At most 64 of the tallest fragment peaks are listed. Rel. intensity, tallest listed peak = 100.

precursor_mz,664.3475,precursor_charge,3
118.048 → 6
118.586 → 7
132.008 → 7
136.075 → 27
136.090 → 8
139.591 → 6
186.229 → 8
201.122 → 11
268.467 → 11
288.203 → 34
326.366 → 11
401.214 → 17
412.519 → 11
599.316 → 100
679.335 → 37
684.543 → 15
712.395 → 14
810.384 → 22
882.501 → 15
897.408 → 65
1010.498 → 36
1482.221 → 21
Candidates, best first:
1) ELQNVGQIVLSMFEDIR 90%
Monoisotopic mass: 1990.0194 Da
Residues whose order the peaks leave open: E1-V9, F13-D15, I16-R17
Peak assignments: 136.090: y2-NH3²⁺; 201.122: internal-LS; 288.203: y2; 679.335: y5; 810.384: y6; 897.408: y7; 1010.498: y8

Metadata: The sample was obtained from Staphylococcus aureus. 100 µg protein reduced (DTT), alkylated (iodoacetamide), trypsin digested, C18 cleaned; 500 ng on 50 cm PepMap C18 nanoLC, 155 min gradient; Orbitrap Fusion Lumos DDA, HCD, MS1 120k, MS2 30k. The proteins had been digested by trypsin. The mass spectrometer was Orbitrap Fusion Lumos.